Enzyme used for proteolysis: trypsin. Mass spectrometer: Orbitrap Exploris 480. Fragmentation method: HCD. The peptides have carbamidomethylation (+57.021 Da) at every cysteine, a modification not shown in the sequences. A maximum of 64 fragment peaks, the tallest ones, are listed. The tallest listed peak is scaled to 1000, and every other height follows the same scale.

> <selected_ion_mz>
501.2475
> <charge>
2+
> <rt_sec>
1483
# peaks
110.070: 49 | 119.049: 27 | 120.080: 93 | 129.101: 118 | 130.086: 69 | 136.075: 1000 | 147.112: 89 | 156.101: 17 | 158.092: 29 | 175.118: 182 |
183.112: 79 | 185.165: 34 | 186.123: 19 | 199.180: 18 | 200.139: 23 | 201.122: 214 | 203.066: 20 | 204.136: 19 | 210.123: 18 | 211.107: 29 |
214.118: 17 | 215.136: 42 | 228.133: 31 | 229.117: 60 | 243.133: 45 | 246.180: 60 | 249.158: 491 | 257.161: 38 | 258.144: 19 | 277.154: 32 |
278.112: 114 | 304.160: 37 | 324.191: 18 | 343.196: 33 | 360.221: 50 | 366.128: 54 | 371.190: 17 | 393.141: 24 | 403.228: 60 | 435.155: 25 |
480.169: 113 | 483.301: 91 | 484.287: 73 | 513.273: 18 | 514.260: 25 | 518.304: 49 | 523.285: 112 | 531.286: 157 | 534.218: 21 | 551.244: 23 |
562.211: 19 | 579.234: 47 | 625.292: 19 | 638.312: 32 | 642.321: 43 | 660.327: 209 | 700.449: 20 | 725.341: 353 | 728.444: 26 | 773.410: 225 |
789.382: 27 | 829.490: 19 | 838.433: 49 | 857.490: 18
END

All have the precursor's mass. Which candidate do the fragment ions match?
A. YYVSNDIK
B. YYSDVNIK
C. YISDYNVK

Option: C; peptide: YISDYNVK.

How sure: firm, 99%
Explained peaks:
129.101  y1-18
130.086  y1-17
136.075  immonium Y
147.112  y1
183.112  internal IS-18
186.123  internal NV-28
201.122  internal IS
203.066  internal SD
214.118  internal NV
246.180  y2
249.158  a2
277.154  b2
278.112  internal YN
343.196  y3-17
360.221  y3
366.128  internal SDY
393.141  internal DYN
480.169  internal SDYN
523.285  y4
638.312  y5
725.341  y6
838.433  y7